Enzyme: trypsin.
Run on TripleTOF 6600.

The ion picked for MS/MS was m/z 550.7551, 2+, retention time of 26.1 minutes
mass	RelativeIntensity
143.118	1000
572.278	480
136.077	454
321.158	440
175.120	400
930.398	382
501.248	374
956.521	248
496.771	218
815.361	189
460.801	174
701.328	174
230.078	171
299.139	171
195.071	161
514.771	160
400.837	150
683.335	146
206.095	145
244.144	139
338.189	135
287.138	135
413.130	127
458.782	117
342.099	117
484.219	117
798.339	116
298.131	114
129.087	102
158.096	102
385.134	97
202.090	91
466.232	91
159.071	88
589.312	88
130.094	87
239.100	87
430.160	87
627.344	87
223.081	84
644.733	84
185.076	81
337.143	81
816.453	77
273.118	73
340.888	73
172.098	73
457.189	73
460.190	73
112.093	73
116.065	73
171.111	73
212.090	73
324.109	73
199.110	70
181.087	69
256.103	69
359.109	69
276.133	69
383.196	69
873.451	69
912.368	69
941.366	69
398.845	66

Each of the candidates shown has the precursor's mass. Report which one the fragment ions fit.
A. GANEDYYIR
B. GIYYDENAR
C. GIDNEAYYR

C fits best.

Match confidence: very high
Annotation: 136.077 [immonium Y] | 143.118 [a2] | 158.096 [y1-NH3] | 171.111 [b2] | 175.120 [y1] | 230.078 [int(DN)] | 321.158 [y2-NH3] | 430.160 [int(DNEA)] | 457.189 [y7-NH3^2] | 484.219 [y3-NH3] | 501.248 [y3] | 572.278 [y4] | 701.328 [y5] | 798.339 [y6-NH3] | 815.361 [y6] | 912.368 [y7-H2O] | 930.398 [y7]